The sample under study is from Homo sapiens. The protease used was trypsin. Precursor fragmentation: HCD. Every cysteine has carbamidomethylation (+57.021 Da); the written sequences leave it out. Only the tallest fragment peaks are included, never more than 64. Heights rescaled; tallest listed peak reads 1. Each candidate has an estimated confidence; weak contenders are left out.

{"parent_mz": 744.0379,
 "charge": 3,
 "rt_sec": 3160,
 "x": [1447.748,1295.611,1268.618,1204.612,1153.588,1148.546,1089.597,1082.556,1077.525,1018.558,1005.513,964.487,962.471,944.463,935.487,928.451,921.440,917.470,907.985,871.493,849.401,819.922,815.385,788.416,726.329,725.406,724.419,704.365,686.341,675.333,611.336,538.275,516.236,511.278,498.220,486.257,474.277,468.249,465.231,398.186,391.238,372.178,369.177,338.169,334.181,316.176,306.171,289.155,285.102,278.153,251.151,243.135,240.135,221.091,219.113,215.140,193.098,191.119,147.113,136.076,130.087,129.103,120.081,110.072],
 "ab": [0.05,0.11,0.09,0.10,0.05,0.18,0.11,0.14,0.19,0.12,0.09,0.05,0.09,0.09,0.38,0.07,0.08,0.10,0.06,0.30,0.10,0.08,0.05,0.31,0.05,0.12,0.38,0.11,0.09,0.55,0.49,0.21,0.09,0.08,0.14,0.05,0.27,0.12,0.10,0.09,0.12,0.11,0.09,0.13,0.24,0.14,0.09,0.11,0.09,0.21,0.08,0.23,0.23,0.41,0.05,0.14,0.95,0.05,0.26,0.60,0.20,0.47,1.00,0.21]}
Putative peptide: GYIEEKELDAFFLHM(ox)LMK 0.99
Modified residues: oxidation on M15
Formula: C103H156N22O29S2
Mass error: +3.1 ppm
Backbone bonds with an ion: 14 of 17
Precursor neutral mass: 2229.092 Da
Marked peaks: {"120.081": "Imm-F", "193.098": "a2", "136.076": "Imm-Y", "675.333": "y5", "611.336": "y5-CH4SO", "129.103": "y1-H2O", "221.091": "b2", "935.487": "y7", "724.419": "y6-CH4SO", "788.416": "y6", "871.493": "y7-CH4SO", "474.277": "y4-CH4SO", "147.113": "y1", "334.181": "b3", "243.135": "IE internal", "110.072": "Imm-H", "538.275": "y4", "278.153": "y2", "130.087": "y1-NH3", "1077.525": "b9", "1148.546": "b10", "1082.556": "y8", "215.140": "IE-CO internal", "338.169": "y5++", "391.238": "y3", "468.249": "y7++", "1018.558": "y8-CH4SO", "372.178": "IEE internal", "1295.611": "b11", "1089.597": "y9-CH4SO", "849.401": "b7", "1204.612": "y10-CH4SO", "962.471": "b8", "398.186": "LHM(ox) internal", "285.102": "HM(ox) internal", "1005.513": "y16++", "1268.618": "y10", "944.463": "b8-H2O", "306.171": "y5-CH4SO++", "251.151": "LH internal", "819.922": "y13++", "191.119": "AF-CO internal", "486.257": "KELD internal", "1153.588": "y9", "219.113": "AF internal"}